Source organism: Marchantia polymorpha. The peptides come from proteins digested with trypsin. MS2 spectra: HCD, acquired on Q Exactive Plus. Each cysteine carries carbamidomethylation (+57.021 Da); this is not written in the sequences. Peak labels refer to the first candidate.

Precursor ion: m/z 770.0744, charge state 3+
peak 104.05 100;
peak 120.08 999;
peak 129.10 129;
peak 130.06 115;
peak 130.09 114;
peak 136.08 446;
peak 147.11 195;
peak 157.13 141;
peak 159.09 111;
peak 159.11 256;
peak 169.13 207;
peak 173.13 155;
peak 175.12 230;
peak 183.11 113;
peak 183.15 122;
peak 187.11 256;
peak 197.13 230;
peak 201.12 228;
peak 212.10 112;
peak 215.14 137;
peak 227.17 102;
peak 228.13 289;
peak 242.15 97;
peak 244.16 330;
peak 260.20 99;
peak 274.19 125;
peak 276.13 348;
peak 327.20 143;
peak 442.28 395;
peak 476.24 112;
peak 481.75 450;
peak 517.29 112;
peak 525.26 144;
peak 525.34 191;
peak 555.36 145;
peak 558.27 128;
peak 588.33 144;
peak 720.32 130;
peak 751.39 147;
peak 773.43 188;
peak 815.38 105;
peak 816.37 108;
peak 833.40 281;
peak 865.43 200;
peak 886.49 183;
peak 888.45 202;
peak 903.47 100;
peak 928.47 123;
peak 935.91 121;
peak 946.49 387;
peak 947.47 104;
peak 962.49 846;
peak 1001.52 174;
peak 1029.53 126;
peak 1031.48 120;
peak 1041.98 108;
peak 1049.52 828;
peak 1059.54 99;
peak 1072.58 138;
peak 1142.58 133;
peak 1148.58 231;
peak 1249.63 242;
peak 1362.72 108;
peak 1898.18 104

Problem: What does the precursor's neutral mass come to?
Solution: Applying (m/z − 1.00728) × 3 yields 2307.201 Da.

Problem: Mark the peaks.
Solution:
mz,ion
147.11,y1
260.20,y2
517.29,y4
588.33,y5
751.39,y6
865.43,y7
962.49,y8
481.75,y8²⁺
1049.52,y9
525.26,y9²⁺
1148.58,y10
1249.63,y11
1362.72,y12
276.13,b3
720.32,b7
833.40,b8
946.49,b9
129.10,y1-H2O
130.09,y1-NH3
815.38,b8-H2O
928.47,b9-H2O
159.11,int(VS-CO)
173.13,int(TV-CO)
183.11,int(TV-H2O)
187.11,int(VS)
197.13,int(LT-H2O)
201.12,int(TV)
212.10,int(PN)
215.14,int(LT)
227.17,int(IL)
120.08,Imm-F
136.08,Imm-Y

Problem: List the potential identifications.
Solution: AGFLESDILLTVSPNYAQELK
Confidence: almost certain, 99%
Alternatives: nothing close